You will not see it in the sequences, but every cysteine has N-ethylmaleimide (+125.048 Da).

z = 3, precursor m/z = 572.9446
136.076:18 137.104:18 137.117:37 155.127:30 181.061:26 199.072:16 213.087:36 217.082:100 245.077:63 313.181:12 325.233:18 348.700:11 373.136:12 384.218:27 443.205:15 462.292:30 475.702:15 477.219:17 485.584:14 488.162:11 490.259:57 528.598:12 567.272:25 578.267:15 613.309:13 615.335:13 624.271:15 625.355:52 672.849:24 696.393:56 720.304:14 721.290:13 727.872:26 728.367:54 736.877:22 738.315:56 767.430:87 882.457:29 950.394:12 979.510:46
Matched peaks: {"136.076": "Imm-Y", "137.117": "y1-H2O", "155.127": "y1", "213.087": "internal PD", "217.082": "a2", "245.077": "b2", "313.181": "y5++", "325.233": "y3", "348.700": "y6++", "373.136": "b3", "384.218": "y7++", "443.205": "internal AAYH", "462.292": "y4", "475.702": "b8++", "488.162": "b4", "490.259": "y9++", "567.272": "precursor-NH3+++", "615.335": "y11++", "624.271": "b5", "625.355": "y5", "672.849": "y12++", "696.393": "y6", "720.304": "b6-H2O", "721.290": "b6-NH3", "727.872": "y13-H2O++", "728.367": "y13-NH3++", "736.877": "y13++", "738.315": "b6", "767.430": "y7", "882.457": "y8", "950.394": "b8", "979.510": "y9"}
Candidates:
1. DEQDK[+8.0142]NPDAAYHAVK[+8.0142]: 0.99
Chemical formula: C60[13C]12H109N17[15N]4O27 | Precursor error: +2.0 ppm | Bonds covered: 12 of 14 | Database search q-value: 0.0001 | Observed mass: 1715.812 Da | Order taken from the database: D1-E2, A13-V14

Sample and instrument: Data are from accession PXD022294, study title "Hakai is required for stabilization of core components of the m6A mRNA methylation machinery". Sample: Drosophila melanogaster. Protease: trypsin. Instrument = Q Exactive Plus; fragmentation = HCD.